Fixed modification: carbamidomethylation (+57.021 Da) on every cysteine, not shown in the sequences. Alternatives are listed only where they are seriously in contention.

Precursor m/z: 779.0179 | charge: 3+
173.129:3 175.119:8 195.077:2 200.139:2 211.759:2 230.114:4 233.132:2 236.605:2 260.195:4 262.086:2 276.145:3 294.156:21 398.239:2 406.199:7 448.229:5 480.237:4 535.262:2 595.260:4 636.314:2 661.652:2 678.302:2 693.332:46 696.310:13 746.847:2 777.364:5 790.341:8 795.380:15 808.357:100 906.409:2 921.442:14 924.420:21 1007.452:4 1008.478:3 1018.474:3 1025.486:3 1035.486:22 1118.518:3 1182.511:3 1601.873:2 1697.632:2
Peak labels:
* 175.119 = y1
* 448.229 = y3
* 535.262 = y4
* 636.314 = y5
* 693.332 = y6
* 808.357 = y7
* 921.442 = y8
* 1035.486 = y9
* 1182.511 = y10
* 294.156 = b3
* 480.237 = b4
* 595.260 = b5
* 696.310 = b6
* 795.380 = b7
* 924.420 = b8
* 790.341 = y7-H2O
* 1118.518 = y10-CH4SO
* 276.145 = b3-H2O
* 678.302 = b6-H2O
* 777.364 = b7-H2O
* 906.409 = b8-H2O
* 1007.452 = b9-H2O
* 230.114 = TQ internal
* 262.086 = M[Oxidation]N internal
Best hit: GVHWDTVETQM[Oxidation]NIDGTSSWR [very high, 99%]
Modified residues: oxidation on M11
Error: -0.7 ppm
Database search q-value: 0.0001
From protein: Uncharacterized protein (NVIE_026960, A0A060HND6)
Residues: 49-68
Protein's organism: Nitrososphaera viennensis
Neutral mass: 2334.032 Da

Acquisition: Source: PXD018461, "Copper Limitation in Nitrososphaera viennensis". Sample from Nitrososphaera viennensis EN76. The study examines how the soil ammonia-oxidizing archaeon Nitrososphaera viennensis responds to copper limitation induced by the chelator TETA. Transcriptomics compared copper-limited and copper-replete cultures. Proteomics covered only two copper-limited cultures harvested on day 13, with no control proteomes. Proteolysis: trypsin. MS/MS acquired on Q Exactive Plus. Note that fragments of known charge are reported as if singly charged.